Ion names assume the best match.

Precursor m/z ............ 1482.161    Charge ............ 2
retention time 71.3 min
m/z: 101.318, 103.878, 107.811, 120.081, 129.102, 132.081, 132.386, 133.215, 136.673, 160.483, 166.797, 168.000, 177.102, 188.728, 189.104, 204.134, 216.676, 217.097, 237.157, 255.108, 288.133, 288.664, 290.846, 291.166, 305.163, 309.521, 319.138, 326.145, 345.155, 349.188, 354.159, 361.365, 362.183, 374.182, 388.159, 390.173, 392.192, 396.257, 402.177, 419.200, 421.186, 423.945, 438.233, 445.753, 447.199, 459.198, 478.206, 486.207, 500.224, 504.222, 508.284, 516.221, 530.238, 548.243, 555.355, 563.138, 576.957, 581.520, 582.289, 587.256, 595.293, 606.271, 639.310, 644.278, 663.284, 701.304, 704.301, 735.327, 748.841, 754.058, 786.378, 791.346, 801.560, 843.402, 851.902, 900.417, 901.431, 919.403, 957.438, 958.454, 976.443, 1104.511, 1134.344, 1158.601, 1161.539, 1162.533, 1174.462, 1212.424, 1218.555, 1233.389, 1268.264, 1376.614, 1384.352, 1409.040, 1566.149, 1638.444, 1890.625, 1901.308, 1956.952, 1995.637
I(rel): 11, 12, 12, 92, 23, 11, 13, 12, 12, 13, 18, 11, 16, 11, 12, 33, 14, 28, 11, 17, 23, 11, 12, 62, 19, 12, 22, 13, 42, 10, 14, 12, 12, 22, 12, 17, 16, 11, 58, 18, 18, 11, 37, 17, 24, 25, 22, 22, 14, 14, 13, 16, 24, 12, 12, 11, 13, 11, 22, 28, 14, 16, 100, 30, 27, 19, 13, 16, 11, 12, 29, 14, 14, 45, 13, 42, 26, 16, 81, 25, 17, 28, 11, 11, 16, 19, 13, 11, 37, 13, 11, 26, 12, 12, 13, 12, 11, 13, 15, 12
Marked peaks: 204.13 -> y2 +GK; 291.17 -> y3 +S; 438.23 -> y4 +F; 582.29 -> y6 +GS; 639.31 -> y7 +G; 786.38 -> y8 +F; 843.40 -> y9 +G; 900.42 -> y10 +G; 957.44 -> y11 +G; 1104.51 -> y12 +F; 1161.54 -> y13 +G; 1218.56 -> y14 +G; 1376.61 -> y16 +GT; 447.20 -> b6; 504.22 -> b7 +G; 129.10 -> y1-H2O; 919.40 -> y21-H2O²⁺; 486.21 -> b7-H2O; 587.26 -> b8-H2O; 644.28 -> b9-H2O; 701.30 -> b10-H2O; 976.44 -> b13-H2O; 319.14 -> GGFG internal; 120.08 -> immonium F; 1162.53 -> y13 13C
Peptide: GGAGGFGTGGFGAGGFGAGFGTGGFGGGFGGSFSGK 90%
Modified residues: none
Formula: C134H179N37O41
Share of listed intensity explained: 43%
Observed mass: 2962.307 Da
Stretches of unproven order: G1-F6, T8-F20, G21-T22, G31-S32, G35-K36

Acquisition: The sample material stems from Homo sapiens. Experimental condition: clinical group: histologically normal; time: adult; material: esophagus; extract: SDS-PAGE gel protein fractionation; method: gel fractionation, LTQ Orbitrap Velos; fraction: 01. Precursors were fragmented using HCD.